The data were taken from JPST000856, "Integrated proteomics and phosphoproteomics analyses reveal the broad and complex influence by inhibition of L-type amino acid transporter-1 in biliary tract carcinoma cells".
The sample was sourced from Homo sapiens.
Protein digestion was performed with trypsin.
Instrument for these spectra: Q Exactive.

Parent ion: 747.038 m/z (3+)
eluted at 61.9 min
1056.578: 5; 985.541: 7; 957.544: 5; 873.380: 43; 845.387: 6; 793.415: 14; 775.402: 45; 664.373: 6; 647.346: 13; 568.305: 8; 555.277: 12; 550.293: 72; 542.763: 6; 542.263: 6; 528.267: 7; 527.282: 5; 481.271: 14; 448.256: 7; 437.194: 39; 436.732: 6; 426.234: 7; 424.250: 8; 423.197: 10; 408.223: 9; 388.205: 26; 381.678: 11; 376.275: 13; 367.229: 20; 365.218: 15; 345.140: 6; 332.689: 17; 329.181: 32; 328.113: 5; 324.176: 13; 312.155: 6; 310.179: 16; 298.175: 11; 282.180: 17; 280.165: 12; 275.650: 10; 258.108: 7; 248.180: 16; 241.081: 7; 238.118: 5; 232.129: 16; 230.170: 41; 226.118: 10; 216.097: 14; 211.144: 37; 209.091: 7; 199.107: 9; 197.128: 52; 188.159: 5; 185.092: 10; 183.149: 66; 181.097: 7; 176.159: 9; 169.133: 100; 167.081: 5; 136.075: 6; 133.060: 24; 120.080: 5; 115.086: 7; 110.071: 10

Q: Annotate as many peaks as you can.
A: 110.071 Imm-H | 133.060 y1 | 230.170 cleaved tag | 232.129 y2 | 275.650 b4-H3PO4++ | 280.165 int(PLS-H2O) | 282.180 int(PLA) | 298.175 int(PLS) | 312.155 y3-NH3 | 324.176 b5-H3PO4++ | 329.181 y3 | 345.140 int(SQE) | 367.229 b1 | 388.205 b6-H3PO4++ | 424.250 b2 | 426.234 int(PLSQ) | 436.732 b7-H3PO4++ | 437.194 b6++ | 481.271 b3 | 542.263 b8++ | 542.763 b8++ isotope | 550.293 b4-H3PO4 | 555.277 int(PLSQE) | 647.346 b5-H3PO4 | 775.402 b6-H3PO4 | 845.387 a6 | 873.380 b6 | 985.541 b8-H3PO4 | 1056.578 b9-H3PO4

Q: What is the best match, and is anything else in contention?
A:
1) [TMT6plex]-HGGS[Phospho]PQPLATTPLSQEPVN	0.99

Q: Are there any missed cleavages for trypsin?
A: No site was missed.

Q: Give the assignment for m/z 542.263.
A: m/z 542.263 = b8++; the first 8 residues (HGGSPQPL), charge 2+.

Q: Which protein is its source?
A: Serine/arginine repetitive matrix protein 2 (SRRM2, Q9UQ35), residues 374 to 392.

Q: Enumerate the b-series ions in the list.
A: b1, b2, b3, b6 and b8.